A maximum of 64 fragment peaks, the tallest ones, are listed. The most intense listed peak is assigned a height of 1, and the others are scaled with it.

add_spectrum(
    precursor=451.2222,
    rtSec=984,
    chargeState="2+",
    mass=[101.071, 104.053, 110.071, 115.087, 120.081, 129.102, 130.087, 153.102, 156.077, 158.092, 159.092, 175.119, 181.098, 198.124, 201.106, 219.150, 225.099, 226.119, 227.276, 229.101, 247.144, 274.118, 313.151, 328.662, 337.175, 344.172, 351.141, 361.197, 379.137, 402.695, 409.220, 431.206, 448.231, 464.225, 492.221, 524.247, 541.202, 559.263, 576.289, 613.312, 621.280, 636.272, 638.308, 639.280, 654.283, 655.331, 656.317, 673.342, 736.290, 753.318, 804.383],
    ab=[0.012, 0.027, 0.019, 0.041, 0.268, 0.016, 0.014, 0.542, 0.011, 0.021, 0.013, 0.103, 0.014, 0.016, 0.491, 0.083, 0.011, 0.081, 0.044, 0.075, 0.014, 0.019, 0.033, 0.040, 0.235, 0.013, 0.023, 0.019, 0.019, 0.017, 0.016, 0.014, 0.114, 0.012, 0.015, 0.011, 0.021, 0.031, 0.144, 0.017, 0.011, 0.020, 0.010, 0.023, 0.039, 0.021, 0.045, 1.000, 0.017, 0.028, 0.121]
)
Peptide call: PMPQSWR - 99%
Modified residues: none
Molecular formula: C40H60N12O10S
Theoretical neutral mass: 900.4276 Da
Precursor error: +2.5 ppm
Share of listed intensity explained: 67%
Bonds covered: 6 of 6
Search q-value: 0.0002
Neutral mass: 900.430 Da
Ion assignments:
mz,ion
101.07,Q immonium
104.05,M immonium
158.09,y1-NH3
159.09,W immonium
175.12,y1
198.12,int(PQ-CO)
201.11,a2
226.12,int(PQ)
229.10,b2
274.12,int(SW)
313.15,int(PQS)
328.66,y5-NH3++
337.18,y5++
344.17,y2-NH3
361.20,y2
402.70,y6++
431.21,y3-NH3
448.23,y3
559.26,y4-NH3
576.29,y4
655.33,y5-H2O
656.32,y5-NH3
673.34,y5
804.38,y6

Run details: Proteolysis was carried out with trypsin. Fragmentation mode: HCD.